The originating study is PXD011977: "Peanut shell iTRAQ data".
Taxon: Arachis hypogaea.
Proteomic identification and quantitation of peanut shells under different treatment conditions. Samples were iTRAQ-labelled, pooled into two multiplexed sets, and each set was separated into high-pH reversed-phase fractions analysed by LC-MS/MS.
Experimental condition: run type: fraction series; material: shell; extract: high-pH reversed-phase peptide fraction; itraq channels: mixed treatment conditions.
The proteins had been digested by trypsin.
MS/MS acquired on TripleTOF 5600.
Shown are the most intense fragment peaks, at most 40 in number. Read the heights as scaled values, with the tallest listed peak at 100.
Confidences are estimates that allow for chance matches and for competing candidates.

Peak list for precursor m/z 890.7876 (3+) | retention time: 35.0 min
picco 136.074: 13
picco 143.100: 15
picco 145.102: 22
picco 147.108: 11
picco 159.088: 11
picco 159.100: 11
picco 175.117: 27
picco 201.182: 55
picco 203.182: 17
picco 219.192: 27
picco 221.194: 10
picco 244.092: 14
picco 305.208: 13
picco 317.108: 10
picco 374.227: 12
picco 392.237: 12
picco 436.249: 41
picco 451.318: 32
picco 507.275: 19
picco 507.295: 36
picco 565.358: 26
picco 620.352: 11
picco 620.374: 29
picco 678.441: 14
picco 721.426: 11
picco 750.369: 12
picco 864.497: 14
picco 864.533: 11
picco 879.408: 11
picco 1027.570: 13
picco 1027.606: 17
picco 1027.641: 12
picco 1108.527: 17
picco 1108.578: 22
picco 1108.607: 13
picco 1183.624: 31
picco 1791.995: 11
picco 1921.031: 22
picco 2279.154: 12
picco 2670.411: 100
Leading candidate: (itraq8)-SGWDEYGIAFGRPSTNIIINR
Posterior probability: 90%
Calculated mass: 2669.3869 Da
Precursor mass error: -17.2 ppm
Explained intensity: 15%
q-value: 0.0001
Observed mass: 2669.341 Da
Peaks accounted for:
136.074,Y immonium
175.117,y1
750.369,b4
879.408,b5
1027.606,y9
1791.995,y16
1921.031,y17
2279.154,y20